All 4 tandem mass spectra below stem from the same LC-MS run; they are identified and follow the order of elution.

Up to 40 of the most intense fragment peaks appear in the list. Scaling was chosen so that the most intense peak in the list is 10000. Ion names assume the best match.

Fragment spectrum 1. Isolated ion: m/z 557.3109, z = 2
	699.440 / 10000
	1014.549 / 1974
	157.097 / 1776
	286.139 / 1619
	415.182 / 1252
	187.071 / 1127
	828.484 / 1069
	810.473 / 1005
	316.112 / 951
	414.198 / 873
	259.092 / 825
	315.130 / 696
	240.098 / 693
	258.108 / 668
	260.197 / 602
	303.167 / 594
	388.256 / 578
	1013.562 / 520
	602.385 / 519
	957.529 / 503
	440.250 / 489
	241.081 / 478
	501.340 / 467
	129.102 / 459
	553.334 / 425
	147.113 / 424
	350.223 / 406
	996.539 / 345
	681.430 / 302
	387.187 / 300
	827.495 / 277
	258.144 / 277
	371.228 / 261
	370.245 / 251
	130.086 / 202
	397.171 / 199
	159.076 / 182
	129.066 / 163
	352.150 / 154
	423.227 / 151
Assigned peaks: 147.113 y1+, 260.197 y2+, 388.256 y3+, 501.340 y4+, 602.385 y5+, 699.440 y6+, 350.223 y6++, 828.484 y7+, 957.529 y8+, 1014.549 y9+, 157.097 b2+, 286.139 b3+, 415.182 b4+, 130.086 y1-NH3+, 370.245 y3-H2O+, 371.228 y3-NH3+, 681.430 y6-H2O+, 810.473 y7-H2O+, 996.539 y9-H2O+, 397.171 b4-H2O+, 129.102 a2+, 258.144 a3+, 387.187 a4+, 159.076 internal GE-CO, 187.071 internal GE, 241.081 internal EQ[Deamidated]-H2O, 259.092 internal EQ[Deamidated], 316.112 internal GEQ[Deamidated], 440.250 internal PTLQ, 553.334 internal PTLQL
ID: VGEQ[Deamidated]PTLQLK
Assignment confidence: 0.99
Chemical formula: C49H84N12O17
Matched intensity: 86%
Protein: Interleukin-36 gamma (IL36G, Q9NZH8)
Protein positions: 91-100
Residues the ladder does not order: none

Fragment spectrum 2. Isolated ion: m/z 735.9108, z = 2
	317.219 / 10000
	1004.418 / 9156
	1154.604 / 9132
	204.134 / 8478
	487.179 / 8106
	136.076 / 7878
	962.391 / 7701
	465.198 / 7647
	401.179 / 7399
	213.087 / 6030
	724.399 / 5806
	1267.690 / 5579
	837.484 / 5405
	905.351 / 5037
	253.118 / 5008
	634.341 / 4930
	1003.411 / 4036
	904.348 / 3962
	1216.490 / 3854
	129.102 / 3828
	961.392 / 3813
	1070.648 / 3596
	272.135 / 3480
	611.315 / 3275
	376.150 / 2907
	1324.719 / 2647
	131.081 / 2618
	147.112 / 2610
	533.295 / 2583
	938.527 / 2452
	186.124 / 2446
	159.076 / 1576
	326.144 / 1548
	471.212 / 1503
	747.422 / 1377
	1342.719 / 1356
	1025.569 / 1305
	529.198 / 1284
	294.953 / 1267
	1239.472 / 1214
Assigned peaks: 147.112 y1+, 204.134 y2+, 317.219 y3+, 533.295 y5+, 634.341 y6+, 747.422 y7+, 1070.648 y10+, 272.135 b2+, 401.179 b3+, 611.315 b5+, 724.399 b6+, 837.484 b7+, 938.527 b8+, 1025.569 b9+, 1154.604 b10+, 1267.690 b11+, 1324.719 b12+, 129.102 y1-H2O+, 186.124 y2-H2O+
ID: RDQ[Deamidated]PIILTSELGK
Assignment confidence: 0.99
Chemical formula: C64H111N17O22
Matched intensity: 50%
Protein: Interleukin-36 gamma (IL36G, Q9NZH8)
Protein positions: 145-157
Residues the ladder does not order: R1-D2, P4-I5

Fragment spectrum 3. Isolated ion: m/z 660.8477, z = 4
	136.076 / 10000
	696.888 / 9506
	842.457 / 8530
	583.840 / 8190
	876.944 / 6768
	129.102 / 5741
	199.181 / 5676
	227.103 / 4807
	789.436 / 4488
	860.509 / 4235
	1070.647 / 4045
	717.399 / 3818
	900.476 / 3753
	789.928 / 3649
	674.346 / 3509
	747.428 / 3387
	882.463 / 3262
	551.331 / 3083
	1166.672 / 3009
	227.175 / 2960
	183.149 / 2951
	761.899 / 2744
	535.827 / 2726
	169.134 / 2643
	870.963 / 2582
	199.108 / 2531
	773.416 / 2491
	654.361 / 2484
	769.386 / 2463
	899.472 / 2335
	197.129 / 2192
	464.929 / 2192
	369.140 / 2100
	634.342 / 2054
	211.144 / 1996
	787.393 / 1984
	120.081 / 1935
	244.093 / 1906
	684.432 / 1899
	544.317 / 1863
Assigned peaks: 842.457 y6+, 1166.672 y9+, 583.840 y9++, 696.888 y11++, 464.929 y11+++, 789.436 y13++, 870.963 y14++, 120.081 imm F, 136.076 imm Y
ID: [Acetyl]-EQKIMDLYGQPEPVKPFLFYR
Assignment confidence: 0.90
Chemical formula: C125H186N28O33S
Matched intensity: 34%
Protein: Interleukin-36 gamma (IL36G, Q9NZH8)
Protein positions: 101-121
Residues the ladder does not order: E1-L7, G9-Q10, P11-E12, P13-K15, P16-R21

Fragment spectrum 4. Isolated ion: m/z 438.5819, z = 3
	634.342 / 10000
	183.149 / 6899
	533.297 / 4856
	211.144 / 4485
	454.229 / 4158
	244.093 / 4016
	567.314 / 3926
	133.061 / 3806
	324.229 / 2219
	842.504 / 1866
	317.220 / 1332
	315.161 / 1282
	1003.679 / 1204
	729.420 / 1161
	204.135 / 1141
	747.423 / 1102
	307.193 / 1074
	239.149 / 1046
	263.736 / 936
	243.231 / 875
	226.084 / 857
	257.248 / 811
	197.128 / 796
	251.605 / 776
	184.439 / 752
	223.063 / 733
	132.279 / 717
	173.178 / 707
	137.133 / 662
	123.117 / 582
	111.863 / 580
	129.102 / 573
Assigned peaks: 204.135 y2+, 317.220 y3+, 533.297 y5+, 634.342 y6+, 747.423 y7+, 244.093 b2+, 454.229 b4+, 567.314 b5+, 129.102 y1-H2O+, 729.420 y7-H2O+, 842.504 y8-H2O+, 226.084 b2-H2O+, 183.149 internal PI-CO, 211.144 internal PI, 324.229 internal PII
ID: DQPIILTSELGK
Assignment confidence: 0.99
Chemical formula: C58H100N14O20
Matched intensity: 74%
Protein: Interleukin-36 gamma (IL36G, Q9NZH8)
Protein positions: 146-157
Residues the ladder does not order: D1-Q2, P3-I4, S8-E9, G11-K12

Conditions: This sample is of Homo sapiens origin. Digestion: trypsin. Ion dissociation was performed by HCD.